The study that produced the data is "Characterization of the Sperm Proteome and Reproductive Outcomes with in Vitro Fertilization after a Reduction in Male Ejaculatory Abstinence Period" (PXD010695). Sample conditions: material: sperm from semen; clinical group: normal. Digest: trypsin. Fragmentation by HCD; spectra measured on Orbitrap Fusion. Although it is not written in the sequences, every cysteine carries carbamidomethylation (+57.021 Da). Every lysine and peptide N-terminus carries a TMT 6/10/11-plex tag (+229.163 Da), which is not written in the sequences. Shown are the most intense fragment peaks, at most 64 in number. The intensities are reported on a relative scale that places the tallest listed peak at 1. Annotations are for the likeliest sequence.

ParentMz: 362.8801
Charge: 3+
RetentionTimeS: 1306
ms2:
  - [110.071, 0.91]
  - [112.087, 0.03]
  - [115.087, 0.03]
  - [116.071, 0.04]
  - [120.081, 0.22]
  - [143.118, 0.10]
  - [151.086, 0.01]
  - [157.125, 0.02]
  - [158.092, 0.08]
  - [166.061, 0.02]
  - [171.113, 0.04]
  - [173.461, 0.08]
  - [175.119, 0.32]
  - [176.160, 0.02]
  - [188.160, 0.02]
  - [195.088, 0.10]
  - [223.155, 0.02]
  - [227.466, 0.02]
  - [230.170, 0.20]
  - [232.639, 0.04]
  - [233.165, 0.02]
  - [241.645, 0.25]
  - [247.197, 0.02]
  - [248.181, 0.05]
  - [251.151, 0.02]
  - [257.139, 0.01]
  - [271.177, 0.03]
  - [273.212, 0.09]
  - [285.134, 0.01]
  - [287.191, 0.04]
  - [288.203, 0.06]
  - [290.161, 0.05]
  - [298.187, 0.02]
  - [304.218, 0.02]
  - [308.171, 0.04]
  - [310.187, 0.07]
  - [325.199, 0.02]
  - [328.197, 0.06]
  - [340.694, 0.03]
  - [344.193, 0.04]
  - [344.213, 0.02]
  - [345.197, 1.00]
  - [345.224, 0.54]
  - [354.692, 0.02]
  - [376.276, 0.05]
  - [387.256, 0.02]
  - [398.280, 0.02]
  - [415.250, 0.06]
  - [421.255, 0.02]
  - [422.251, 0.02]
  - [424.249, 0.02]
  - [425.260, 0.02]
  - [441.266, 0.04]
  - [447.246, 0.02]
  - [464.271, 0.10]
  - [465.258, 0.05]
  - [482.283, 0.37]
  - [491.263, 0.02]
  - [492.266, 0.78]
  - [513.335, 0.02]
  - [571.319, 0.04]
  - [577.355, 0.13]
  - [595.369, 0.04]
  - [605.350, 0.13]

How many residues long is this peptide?
Residues: 7.

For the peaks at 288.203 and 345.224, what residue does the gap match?
The observed gap, 57.021, agrees with the residue mass of glycine (G), 57.021.

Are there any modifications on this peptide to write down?
Yes. To report: deamidation on N1.

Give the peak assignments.
y(1) +R 175.12, y(2) +L 288.20, y(3) +G 345.22, y(4) +H 482.28, y(4)++ 241.65, y(5) +I 595.37, y(5)++ 298.19, b(1) +N[+0.9840] 345.20, b(2) +F 492.27, b(3) +I 605.35, y(1)-NH3 158.09, y(2)-NH3 271.18, y(3)-NH3 328.20, y(4)-NH3 465.26, a(2) 464.27, a(3) 577.36, int(GL-CO) 143.12, int(GL) 171.11, int(HG) 195.09, int(IH-CO) 223.16, int(IH) 251.15, int(IHG) 308.17, int(IHGL) 421.26, H immonium 110.07, R-NH3 immonium 112.09, F immonium 120.08, cleaved tag 230.17

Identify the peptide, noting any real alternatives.
N[+0.9840]FIHGLR (confident)

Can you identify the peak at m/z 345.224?
Identity of m/z 345.224: y(3) - the last 3 residues (GLR), charge 1+.

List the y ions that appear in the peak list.
y1, y2, y3, y4 and y5.

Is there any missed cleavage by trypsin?
No, none.

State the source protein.
Carboxypeptidase Z (CPZ, Q66K79), residues 590 to 596.